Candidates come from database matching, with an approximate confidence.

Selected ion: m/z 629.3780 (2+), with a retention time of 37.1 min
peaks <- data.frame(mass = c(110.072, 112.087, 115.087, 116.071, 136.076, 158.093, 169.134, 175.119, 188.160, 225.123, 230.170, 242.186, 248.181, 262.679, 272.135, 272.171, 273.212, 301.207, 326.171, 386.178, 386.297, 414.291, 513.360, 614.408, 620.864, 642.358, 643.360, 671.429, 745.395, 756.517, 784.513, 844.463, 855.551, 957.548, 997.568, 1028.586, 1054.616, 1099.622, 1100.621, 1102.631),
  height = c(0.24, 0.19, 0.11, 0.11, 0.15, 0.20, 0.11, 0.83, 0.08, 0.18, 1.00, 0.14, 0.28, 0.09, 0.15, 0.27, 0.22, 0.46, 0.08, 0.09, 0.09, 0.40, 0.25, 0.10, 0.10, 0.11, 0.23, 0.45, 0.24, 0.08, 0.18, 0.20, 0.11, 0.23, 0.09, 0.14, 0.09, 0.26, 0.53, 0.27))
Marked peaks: 175.119 y1 +R, 745.395 y7, 844.463 y8 +V, 957.548 y9 +L, 301.207 b1 +(+229.16)-A, 414.291 b2 +L, 513.360 b3 +V, 614.408 b4 +T, 671.429 b5 +G, 784.513 b6 +I, 855.551 b7 +A, 158.093 y1-NH3, 272.135 y2-NH3, 386.178 y3-NH3, 273.212 a1, 386.297 a2, 756.517 a6, 620.864 p-NH3++, 112.087 imm(R-NH3), 230.170 tag ion
Leading candidate: (+229.16)-ALVTGIANNR (almost certain, 99%)
Molecular formula: C51[13C]4H97N16[15N]O16; Precursor mass error: +0.9 ppm; Bonds covered: 8 of 9; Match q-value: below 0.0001; Order not shown by the fragments: none

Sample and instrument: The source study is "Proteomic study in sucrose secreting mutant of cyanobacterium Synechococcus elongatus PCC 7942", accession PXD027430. Organism: Synechococcus elongatus PCC 7942 = FACHB-805. The sample: strain: PCC 7942. Cleaved with trypsin. The data come from Q Exactive HF.